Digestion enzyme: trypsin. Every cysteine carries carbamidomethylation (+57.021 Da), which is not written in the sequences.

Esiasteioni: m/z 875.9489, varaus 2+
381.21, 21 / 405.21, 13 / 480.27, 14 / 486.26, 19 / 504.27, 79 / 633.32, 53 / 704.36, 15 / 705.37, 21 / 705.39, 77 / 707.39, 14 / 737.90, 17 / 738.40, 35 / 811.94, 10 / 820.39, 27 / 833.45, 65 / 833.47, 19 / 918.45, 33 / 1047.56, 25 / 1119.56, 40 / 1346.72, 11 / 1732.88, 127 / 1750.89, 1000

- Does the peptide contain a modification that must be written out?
  Yes, it is modified: deamidation on N7.

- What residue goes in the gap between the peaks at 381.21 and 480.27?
  For a gap of 99.06, the match is valine (V), with residue mass 99.07.

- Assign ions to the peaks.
  m/z 381.21: y3
m/z 480.27: y4
m/z 705.39: y6
m/z 833.45: y8
m/z 1047.56: y10
m/z 737.90: y14++
m/z 405.21: b3
m/z 504.27: b4
m/z 633.32: b5
m/z 704.36: b6
m/z 918.45: b8
m/z 486.26: b4-H2O
m/z 1750.89: p

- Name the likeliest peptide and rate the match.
  EFKVEAN(deam)VGAPQVAYK
Confidence: fairly high, 95%
Other candidates: none